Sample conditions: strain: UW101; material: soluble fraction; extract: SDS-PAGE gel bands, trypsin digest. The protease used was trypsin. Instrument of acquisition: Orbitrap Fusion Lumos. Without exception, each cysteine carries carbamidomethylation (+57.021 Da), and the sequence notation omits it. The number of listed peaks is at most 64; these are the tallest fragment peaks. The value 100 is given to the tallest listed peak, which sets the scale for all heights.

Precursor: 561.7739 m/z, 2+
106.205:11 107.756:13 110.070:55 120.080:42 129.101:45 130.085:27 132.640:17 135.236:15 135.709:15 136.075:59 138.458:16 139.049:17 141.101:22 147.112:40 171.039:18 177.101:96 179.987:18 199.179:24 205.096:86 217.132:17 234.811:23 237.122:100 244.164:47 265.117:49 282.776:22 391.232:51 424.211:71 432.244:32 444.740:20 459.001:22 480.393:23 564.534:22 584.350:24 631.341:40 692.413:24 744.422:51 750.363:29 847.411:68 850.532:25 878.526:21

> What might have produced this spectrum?
GFAPTEEPFK - 0.99

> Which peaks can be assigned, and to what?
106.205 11 none
107.756 13 none
110.070 55 none
120.080 42 immonium F
129.101 45 y1-18
130.085 27 y1-17
132.640 17 none
135.236 15 none
135.709 15 none
136.075 59 none
138.458 16 none
139.049 17 none
141.101 22 none
147.112 40 y1
171.039 18 none
177.101 96 a2
179.987 18 none
199.179 24 none
205.096 86 b2
217.132 17 none
234.811 23 none
237.122 100 none
244.164 47 none
265.117 49 none
282.776 22 none
391.232 51 y3
424.211 71 y7^2+
432.244 32 none
444.740 20 none
459.001 22 none
480.393 23 none
564.534 22 none
584.350 24 none
631.341 40 none
692.413 24 none
744.422 51 none
750.363 29 y6
847.411 68 y7
850.532 25 none
878.526 21 none

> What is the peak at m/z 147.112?
Ion y1 is the peak at m/z 147.112: the last residue (K), charge 1+.

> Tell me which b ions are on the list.
b2.